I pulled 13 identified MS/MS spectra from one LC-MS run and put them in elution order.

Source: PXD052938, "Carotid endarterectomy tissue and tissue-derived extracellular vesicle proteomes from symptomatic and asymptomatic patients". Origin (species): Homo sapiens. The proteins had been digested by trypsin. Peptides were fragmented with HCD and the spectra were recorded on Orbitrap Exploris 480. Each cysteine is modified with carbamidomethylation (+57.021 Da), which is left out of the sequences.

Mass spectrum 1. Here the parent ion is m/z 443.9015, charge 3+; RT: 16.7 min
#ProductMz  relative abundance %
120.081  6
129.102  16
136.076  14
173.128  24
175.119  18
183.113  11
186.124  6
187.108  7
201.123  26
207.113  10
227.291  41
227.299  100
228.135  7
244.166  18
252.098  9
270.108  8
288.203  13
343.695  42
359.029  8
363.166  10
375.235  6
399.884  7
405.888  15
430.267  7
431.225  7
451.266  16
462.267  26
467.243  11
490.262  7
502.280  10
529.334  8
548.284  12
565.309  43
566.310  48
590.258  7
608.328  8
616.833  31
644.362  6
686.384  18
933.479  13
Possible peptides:
#1 NPGKPDGVNYIR: 99%
Elemental formula: C58H92N18O18 | Calculated monoisotopic mass: 1328.6837 Da | Precursor error: -0.8 ppm | Protein match: Junctional adhesion molecule C (JAM3, Q9BX67) | Position in protein: 284-295 | Observed mass: 1328.683 Da
Fragment ions: imm Y = 136.076; y1 = 175.119; b3-NH3 = 252.098; int PDG = 270.108; y2 = 288.203; y11(3+) = 405.888; y3 = 451.266; y8(2+) = 467.243; y4-NH3 = 548.284; y4 = 565.309; y11(2+) = 608.328; y8 = 933.479

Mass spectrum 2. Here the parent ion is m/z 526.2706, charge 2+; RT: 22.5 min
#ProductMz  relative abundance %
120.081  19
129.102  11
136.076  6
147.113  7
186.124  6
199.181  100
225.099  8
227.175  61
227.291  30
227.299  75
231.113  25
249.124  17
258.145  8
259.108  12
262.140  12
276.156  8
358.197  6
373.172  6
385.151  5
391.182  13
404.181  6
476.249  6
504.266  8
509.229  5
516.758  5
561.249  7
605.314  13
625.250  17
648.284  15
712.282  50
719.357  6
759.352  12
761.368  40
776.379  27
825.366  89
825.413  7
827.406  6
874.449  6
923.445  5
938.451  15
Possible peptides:
#1 LLLSSM[+15.9949]DEK: 99%
Elemental formula: C44H78N10O17S | Calculated monoisotopic mass: 1050.5267 Da | Precursor error: -0.1 ppm | Protein match: Integrin alpha-9 (ITGA9, Q13797) | Position in protein: 635-643 | Observed mass: 1050.527 Da
Fragment ions: y1-H2O = 129.102; y1 = 147.113; a2 = 199.181; b2 = 227.175; y2-H2O = 258.145; y2 = 276.156; y3-H2O = 373.172; y3 = 391.182; y7-H2O(2+) = 404.181; y5-CH4SO = 561.249; y5 = 625.250; y6-CH4SO = 648.284; y6 = 712.282; y7-CH4SO = 761.368; b7 = 776.379; y7 = 825.366; y8-CH4SO = 874.449; y8 = 938.451
Probably co-isolated: EFGNTLEDK, 2+, precursor 526.75. Ions: y2 = 262.140; y4 = 504.266; y5 = 605.314; y6 = 719.357; y8 = 923.445

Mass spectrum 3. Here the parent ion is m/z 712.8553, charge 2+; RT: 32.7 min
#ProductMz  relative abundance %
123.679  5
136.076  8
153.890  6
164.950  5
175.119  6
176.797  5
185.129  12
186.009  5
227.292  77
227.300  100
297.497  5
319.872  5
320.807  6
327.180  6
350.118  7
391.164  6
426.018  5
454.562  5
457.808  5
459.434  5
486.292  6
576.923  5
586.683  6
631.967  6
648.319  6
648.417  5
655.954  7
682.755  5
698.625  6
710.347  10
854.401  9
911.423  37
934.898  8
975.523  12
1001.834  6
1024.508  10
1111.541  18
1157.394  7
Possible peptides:
#1 IAESLGGSGYSVER: 99%
Elemental formula: C60H97N17O23 | Calculated monoisotopic mass: 1423.6943 Da | Precursor error: +1.2 ppm | Protein match: Protein EFR3 homolog A (EFR3A, Q14156) | Position in protein: 665-678 | Observed mass: 1423.696 Da
Fragment ions: imm Y = 136.076; y1 = 175.119; b2 = 185.129; y6 = 710.347; y8 = 854.401; y9 = 911.423; y10 = 1024.508; y11 = 1111.541

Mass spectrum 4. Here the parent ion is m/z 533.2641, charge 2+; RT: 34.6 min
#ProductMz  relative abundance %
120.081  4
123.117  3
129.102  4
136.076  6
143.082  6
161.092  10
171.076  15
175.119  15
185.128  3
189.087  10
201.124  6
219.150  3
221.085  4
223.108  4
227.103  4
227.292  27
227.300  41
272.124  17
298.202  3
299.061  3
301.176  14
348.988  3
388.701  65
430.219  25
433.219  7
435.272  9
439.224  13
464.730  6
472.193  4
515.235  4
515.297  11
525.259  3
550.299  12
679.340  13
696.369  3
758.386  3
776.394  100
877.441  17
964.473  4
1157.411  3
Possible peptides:
#1 TSTPEDFIR: 99%
Elemental formula: C46H72N12O17 | Calculated monoisotopic mass: 1064.5138 Da | Precursor error: -0.2 ppm | Protein match: Talin-1 (TLN1, Q9Y490) | Position in protein: 2169-2177 | Observed mass: 1064.514 Da
Fragment ions: imm F = 120.081; a2 = 161.092; b2-H2O = 171.076; y1 = 175.119; b2 = 189.087; int PE = 227.103; b3-H2O = 272.124; y6(2+) = 388.701; y7-H2O(2+) = 430.219; y3 = 435.272; y7(2+) = 439.224; y4 = 550.299; y5 = 679.340; y6-H2O = 758.386; y6 = 776.394; y7 = 877.441; y8 = 964.473

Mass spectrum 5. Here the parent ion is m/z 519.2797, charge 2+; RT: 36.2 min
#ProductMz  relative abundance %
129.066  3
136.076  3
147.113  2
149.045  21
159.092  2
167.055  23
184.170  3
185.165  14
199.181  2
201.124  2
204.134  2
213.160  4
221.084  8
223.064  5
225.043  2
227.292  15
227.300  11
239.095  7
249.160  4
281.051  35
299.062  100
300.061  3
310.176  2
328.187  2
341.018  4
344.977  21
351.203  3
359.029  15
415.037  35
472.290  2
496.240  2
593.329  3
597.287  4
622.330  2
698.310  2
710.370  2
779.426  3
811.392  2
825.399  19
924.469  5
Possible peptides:
#1 LVDLTGEYK: 90%
Elemental formula: C47H76N10O16 | Calculated monoisotopic mass: 1036.5441 Da | Precursor error: +0.7 ppm | Protein match: Monocarboxylate transporter 2 (SLC16A7, O60669) | Position in protein: 396-404 | Observed mass: 1036.545 Da
Fragment ions: imm Y = 136.076; y1 = 147.113; a2 = 185.165; b2 = 213.160; y2 = 310.176; b3 = 328.187; y4 = 496.240; y5 = 597.287; y6 = 710.370; y7 = 825.399; y8 = 924.469

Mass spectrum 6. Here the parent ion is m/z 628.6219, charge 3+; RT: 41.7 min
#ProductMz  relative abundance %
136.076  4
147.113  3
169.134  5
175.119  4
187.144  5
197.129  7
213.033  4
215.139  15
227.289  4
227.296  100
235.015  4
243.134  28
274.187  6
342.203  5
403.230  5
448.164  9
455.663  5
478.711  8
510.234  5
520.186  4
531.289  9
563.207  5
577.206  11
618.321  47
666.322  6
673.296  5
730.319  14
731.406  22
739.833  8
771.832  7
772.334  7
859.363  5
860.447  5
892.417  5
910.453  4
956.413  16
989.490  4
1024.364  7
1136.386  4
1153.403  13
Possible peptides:
#1 LEVPVEM[+15.9949]NPEGYM[+15.9949]TSR: 99%
Elemental formula: C79H126N20O29S2 | Calculated monoisotopic mass: 1882.8441 Da | Precursor error: -0.1 ppm | Protein match: Basal cell adhesion molecule (BCAM, P50895) | Position in protein: 192-207 | Observed mass: 1882.844 Da
Fragment ions: imm Y = 136.076; y1 = 175.119; a2 = 215.139; b2 = 243.134; b3 = 342.203; y8(2+) = 478.711; y4 = 510.234; y6-CH4SO = 666.322; y5 = 673.296; y6 = 730.319; y13-CH4SO(2+) = 739.833; y13(2+) = 771.832; y13(2+)+i = 772.334; y7 = 859.363; y8-CH4SO = 892.417; y8 = 956.413

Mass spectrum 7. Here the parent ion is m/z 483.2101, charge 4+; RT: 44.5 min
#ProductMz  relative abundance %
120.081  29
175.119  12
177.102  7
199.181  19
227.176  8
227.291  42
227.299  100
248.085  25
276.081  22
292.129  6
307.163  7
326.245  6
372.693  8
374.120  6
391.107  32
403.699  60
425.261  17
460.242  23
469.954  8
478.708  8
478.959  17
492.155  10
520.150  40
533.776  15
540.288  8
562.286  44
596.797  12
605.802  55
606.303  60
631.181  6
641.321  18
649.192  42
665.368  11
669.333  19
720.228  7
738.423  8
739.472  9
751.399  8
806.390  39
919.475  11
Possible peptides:
#1 DSCQGDSGGPLVCGDHLR: 90%
Elemental formula: C75H120N26O30S2 | Calculated monoisotopic mass: 1928.8105 Da | Precursor error: +0.4 ppm | Protein match: Kallikrein-6 (KLK6, Q92876) | Position in protein: 191-208 | Observed mass: 1928.811 Da
Fragment ions: y1 = 175.119; y3 = 425.261; precursor-H2O(4+) = 478.708; precursor-H2O(4+)+i = 478.959; y9(2+) = 533.776; y4 = 540.288; y10(2+) = 562.286

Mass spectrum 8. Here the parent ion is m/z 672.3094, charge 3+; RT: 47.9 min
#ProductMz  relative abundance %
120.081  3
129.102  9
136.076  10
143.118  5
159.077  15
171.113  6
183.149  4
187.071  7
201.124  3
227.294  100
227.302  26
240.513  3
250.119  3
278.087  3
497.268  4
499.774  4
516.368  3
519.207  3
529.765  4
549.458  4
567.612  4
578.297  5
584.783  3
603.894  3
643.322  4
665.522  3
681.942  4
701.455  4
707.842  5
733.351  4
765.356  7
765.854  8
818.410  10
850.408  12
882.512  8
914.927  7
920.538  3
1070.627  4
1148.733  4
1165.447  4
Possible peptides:
#1 DAEGLDEIDHAEM[+15.9949]ELRR: 90%
Elemental formula: C81H131N25O33S | Calculated monoisotopic mass: 2013.9062 Da | Precursor error: +0.1 ppm | Protein match: Plasma membrane calcium-transporting ATPase 4 (ATP2B4, P23634) | Position in protein: 1072-1088 | Observed mass: 2013.906 Da
Fragment ions: a2 = 159.077; b2 = 187.071; y10(2+) = 643.322; y11(2+) = 707.842; y12-CH4SO(2+) = 733.351; y12(2+) = 765.356; y12(2+)+i = 765.854; y14-CH4SO(2+) = 818.410; y14(2+) = 850.408; y15(2+) = 914.927

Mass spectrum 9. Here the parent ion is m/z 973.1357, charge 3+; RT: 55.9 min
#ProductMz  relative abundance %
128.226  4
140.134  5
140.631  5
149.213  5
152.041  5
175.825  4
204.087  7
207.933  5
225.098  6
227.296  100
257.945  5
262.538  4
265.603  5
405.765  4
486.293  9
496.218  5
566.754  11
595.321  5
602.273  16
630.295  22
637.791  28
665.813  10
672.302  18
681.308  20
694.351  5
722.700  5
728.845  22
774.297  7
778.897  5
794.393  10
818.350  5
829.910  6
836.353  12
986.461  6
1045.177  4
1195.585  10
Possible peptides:
#1 SHAAEAPGDPQAAASLLAPM[+15.9949]DVGEEPLEK: 90%
Elemental formula: C124H197N33O46S | Calculated monoisotopic mass: 2916.3811 Da | Precursor error: +1.4 ppm | Protein match: Ectonucleotide pyrophosphatase/phosphodiesterase family member 1 (ENPP1, P22413) | Position in protein: 34-62 | Observed mass: 2916.385 Da
Fragment ions: b2 = 225.098; y4 = 486.293; b5 = 496.218; b12(2+) = 566.754; b13(2+) = 602.273; y11(2+) = 630.295; b14(2+) = 637.791; y12(2+) = 665.813; b15-H2O(2+) = 672.302; b15(2+) = 681.308; b16-H2O(2+) = 728.845; y14(2+) = 778.897; b17(2+) = 794.393; b9-H2O = 818.350; b18(2+) = 829.910; b9 = 836.353; y11-CH4SO = 1195.585

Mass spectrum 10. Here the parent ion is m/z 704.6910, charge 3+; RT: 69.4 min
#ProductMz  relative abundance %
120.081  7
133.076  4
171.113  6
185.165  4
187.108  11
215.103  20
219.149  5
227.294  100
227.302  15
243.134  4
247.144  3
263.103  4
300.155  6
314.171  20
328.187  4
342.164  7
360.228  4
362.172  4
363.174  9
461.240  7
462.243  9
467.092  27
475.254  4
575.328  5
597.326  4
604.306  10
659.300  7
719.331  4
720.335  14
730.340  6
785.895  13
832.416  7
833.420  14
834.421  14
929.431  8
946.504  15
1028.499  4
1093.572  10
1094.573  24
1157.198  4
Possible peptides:
#1 GLELEPGAGLFVAQAGGADPDK: 90%
Elemental formula: C93H146N24O32 | Calculated monoisotopic mass: 2111.0535 Da | Precursor error: -1.1 ppm | Protein match: Collagen alpha-1(XVIII) chain (COL18A1, P39060) | Position in protein: 609-630 | Observed mass: 2111.051 Da
Fragment ions: imm F = 120.081; b2 = 171.113; b3 = 300.155; y3-NH3 = 342.164; y7 = 659.300; y8 = 730.340; y17(2+) = 785.895; y10 = 929.431; y11 = 1028.499
Probably co-isolated: DVVFLLDGSEGVR, 2+, precursor 703.37. Ions: b2 = 215.103; b3 = 314.171; b4 = 461.240; y6 = 604.306; y7 = 719.331; y8 = 832.416

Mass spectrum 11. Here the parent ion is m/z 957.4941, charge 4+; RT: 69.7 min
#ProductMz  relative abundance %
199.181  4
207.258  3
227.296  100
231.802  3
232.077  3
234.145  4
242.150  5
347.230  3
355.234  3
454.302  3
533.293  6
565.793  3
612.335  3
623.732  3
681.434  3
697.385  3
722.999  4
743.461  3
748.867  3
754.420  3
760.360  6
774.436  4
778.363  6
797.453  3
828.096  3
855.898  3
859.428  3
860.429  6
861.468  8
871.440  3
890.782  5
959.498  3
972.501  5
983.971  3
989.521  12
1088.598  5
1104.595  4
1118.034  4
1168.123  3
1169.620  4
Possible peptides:
#1 IIGAVDQIQLTQAQLEERQAEM[+15.9949]EGAVQSIQGELSK: 90%
Elemental formula: C161H272N46O59S | Calculated monoisotopic mass: 3825.9418 Da | Precursor error: +1.4 ppm | Protein match: Caveolae-associated protein 1 (CAVIN1, Q6NZI2) | Position in protein: 61-95 | Observed mass: 3825.947 Da
Fragment ions: a2 = 199.181; y2 = 234.145; int IGA = 242.150; y3 = 347.230; b4 = 355.234; b5 = 454.302; y5 = 533.293; b7 = 697.385; y7 = 774.436; y8 = 861.468; y9-NH3 = 972.501; y9 = 989.521; y10 = 1088.598; y20(2+) = 1118.034; b21(2+) = 1168.123

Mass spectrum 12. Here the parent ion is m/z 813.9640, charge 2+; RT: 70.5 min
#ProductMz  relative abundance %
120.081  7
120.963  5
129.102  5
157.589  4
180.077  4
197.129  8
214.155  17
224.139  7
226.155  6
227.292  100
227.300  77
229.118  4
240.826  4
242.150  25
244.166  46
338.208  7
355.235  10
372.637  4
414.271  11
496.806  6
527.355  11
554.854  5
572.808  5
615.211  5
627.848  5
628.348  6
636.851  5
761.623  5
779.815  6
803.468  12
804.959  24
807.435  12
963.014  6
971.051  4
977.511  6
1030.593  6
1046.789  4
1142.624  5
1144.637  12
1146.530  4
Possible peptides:
#1 QLIQNNLFEIGIPK: 99%
Elemental formula: C75H123N19O21 | Calculated monoisotopic mass: 1625.9141 Da | Precursor error: -0.4 ppm | Protein match: Anoctamin-1 (ANO1, Q5XXA6) | Position in protein: 672-685 | Observed mass: 1625.913 Da
Fragment ions: imm F = 120.081; y1-H2O = 129.102; a2 = 214.155; b2-H2O = 224.139; y2-H2O = 226.155; b2 = 242.150; y2 = 244.166; b3-NH3 = 338.208; b3 = 355.235; y4 = 414.271; y5 = 527.355; y11-H2O(2+) = 627.848; y11-H2O(2+)+i = 628.348; y11(2+) = 636.851; y7 = 803.468; precursor-H2O(2+) = 804.959; b7-NH3 = 807.435; y9 = 1030.593; y10 = 1144.637

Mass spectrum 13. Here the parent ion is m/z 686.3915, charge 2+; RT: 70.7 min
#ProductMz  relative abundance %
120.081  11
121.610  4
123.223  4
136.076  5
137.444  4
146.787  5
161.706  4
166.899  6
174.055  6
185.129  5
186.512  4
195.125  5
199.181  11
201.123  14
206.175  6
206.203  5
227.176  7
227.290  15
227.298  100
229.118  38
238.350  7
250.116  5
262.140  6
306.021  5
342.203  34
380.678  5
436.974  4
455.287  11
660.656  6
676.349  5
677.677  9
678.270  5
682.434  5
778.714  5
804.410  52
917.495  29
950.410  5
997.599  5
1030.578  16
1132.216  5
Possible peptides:
#1 DLILLGATAIEDK: 99%
Elemental formula: C61H106N14O21 | Calculated monoisotopic mass: 1370.7657 Da | Precursor error: +2.0 ppm | Protein match: Phospholipid-transporting ATPase IC (ATP8B1, O43520) | Position in protein: 697-709 | Observed mass: 1370.768 Da
Fragment ions: int AI = 185.129; int LI-CO = 199.181; a2 = 201.123; int LI = 227.176; b2 = 229.118; y2 = 262.140; b3 = 342.203; b4 = 455.287; y6 = 676.349; y8 = 804.410; y9 = 917.495; y10 = 1030.578